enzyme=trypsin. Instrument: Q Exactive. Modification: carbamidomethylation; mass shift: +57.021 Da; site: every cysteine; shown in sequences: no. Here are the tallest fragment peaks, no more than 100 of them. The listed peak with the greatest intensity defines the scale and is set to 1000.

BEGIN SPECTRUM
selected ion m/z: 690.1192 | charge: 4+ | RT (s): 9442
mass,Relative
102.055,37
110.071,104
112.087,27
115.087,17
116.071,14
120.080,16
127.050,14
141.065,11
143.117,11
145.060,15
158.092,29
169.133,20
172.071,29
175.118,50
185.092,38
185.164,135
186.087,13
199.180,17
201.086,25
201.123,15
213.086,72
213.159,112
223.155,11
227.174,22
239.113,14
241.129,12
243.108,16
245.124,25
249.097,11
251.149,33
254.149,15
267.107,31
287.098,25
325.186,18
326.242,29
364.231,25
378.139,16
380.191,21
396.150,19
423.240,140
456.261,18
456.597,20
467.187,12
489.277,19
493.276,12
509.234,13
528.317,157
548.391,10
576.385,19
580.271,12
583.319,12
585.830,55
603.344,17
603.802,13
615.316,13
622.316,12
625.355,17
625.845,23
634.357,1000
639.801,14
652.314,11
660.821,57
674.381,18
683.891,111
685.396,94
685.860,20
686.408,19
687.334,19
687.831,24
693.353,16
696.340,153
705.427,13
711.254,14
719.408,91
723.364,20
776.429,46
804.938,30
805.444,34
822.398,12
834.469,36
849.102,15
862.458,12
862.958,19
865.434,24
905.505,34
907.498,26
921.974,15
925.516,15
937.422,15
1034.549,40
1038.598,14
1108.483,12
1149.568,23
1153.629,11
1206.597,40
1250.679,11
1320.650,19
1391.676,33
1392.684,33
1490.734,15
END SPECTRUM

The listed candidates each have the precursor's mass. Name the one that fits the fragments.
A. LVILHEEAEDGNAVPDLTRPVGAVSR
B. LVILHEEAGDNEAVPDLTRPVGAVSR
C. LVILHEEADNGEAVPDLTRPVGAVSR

Select A (LVILHEEAEDGNAVPDLTRPVGAVSR). Matching the b and y ions to the spectrum gives 28 for A, 22 for B and 22 for C.

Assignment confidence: almost certain, 99%
Peak annotations: immonium E 102.06 | immonium H 110.07 | immonium R-NH3 112.09 | y1-NH3 158.09 | internal GN 172.07 | y1 175.12 | internal PD-CO 185.09 | a2 185.16 | internal NA 186.09 | internal IL-CO 199.18 | internal EA 201.09 | internal PD 213.09 | b2 213.16 | internal LH-CO 223.16 | internal IL 227.17 | internal HE-CO 239.11 | internal GNA 243.11 | y2-NH3 245.12 | internal HE-H2O 249.10 | internal LH 251.15 | internal PVG 254.15 | internal HE 267.11 | internal DGN 287.10 | internal PVGA 325.19 | b3 326.24 | internal ILH 364.23 | internal HEE-H2O 378.14 | internal LHE 380.19 | internal HEE 396.15 | y12^3 423.24 | y13^3 456.26 | y13^3 isotope 456.60 | internal HEEA 467.19 | y5 489.28 | internal ILHE 493.28 | internal LHEE 509.23 | y10^2 528.32 | a5 548.39 | b5 576.39 | internal PDLTR 583.32 | y11^2 585.83 | b11^2 603.80 | y12-H2O^2 625.36 | y12-NH3^2 625.85 | y12^2 634.36 | b12-NH3^2 652.31 | b12^2 660.82 | y13^2 683.89 | y7 685.40 | precursor-NH3^4 685.86 | b13-H2O^2 687.33 | b13-NH3^2 687.83 | b13^2 696.34 | b6 705.43 | y14^2 719.41 | y15^2 776.43 | y16^2 804.94 | y16^2 isotope 805.44 | b7 834.47 | y24^3 849.10 | y17^2 862.46 | y17^2 isotope 862.96 | b8 905.51 | y9-NH3 925.52 | b9 1034.55 | y10-NH3 1038.60 | b10 1149.57 | y11-NH3 1153.63 | b11 1206.60 | y12-NH3 1250.68 | b13 1391.68 | b13 isotope 1392.68 | b14 1490.73